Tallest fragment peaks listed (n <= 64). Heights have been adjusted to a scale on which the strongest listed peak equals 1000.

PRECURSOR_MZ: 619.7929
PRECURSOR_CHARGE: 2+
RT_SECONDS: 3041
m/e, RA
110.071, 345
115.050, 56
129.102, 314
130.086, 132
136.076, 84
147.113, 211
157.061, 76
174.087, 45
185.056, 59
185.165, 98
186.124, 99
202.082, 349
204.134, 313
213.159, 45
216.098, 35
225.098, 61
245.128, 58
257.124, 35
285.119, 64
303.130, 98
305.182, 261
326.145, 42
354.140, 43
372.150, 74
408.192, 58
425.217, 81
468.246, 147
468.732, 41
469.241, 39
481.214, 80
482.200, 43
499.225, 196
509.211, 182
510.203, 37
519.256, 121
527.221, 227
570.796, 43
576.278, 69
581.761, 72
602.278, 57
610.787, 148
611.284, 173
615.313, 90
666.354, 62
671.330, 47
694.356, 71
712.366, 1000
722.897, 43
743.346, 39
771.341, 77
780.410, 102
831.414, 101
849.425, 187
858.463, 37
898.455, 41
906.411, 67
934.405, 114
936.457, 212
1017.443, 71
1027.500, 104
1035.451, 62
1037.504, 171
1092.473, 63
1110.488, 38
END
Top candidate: SNTSHPFYTGK
Chance of being right: 0.99
Could also be: none found
Chemical formula: C55H79N15O18
Matched intensity: 84%
Bond coverage: 10 of 10
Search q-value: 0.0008
Ions assigned:
m/z 147.113: y1
m/z 204.134: y2
m/z 305.182: y3
m/z 468.246: y4
m/z 615.313: y5
m/z 712.366: y6
m/z 849.425: y7
m/z 425.217: y7^2
m/z 936.457: y8
m/z 468.732: y8^2
m/z 1037.504: y9
m/z 519.256: y9^2
m/z 576.278: y10^2
m/z 202.082: b2
m/z 303.130: b3
m/z 527.221: b5
m/z 771.341: b7
m/z 934.405: b8
m/z 1035.451: b9
m/z 1092.473: b10
m/z 129.102: y1-H2O
m/z 130.086: y1-NH3
m/z 186.124: y2-H2O
m/z 694.356: y6-H2O
m/z 831.414: y7-H2O
m/z 185.056: b2-NH3
m/z 285.119: b3-H2O
m/z 372.150: b4-H2O
m/z 509.211: b5-H2O
m/z 1017.443: b9-H2O
m/z 174.087: a2
m/z 499.225: a5
m/z 743.346: a7
m/z 906.411: a8
m/z 610.787: p-H2O^2
m/z 611.284: p-NH3^2
m/z 216.098: internal NT
m/z 225.098: internal SH
m/z 245.128: internal PF
m/z 326.145: internal TSH
m/z 408.192: internal PFY
m/z 110.071: Imm-H
m/z 136.076: Imm-Y

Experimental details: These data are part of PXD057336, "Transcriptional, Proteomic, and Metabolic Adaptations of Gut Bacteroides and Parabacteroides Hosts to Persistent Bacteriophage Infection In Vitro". Protein cleavage by trypsin. Instrument: Orbitrap Exploris 480, HCD.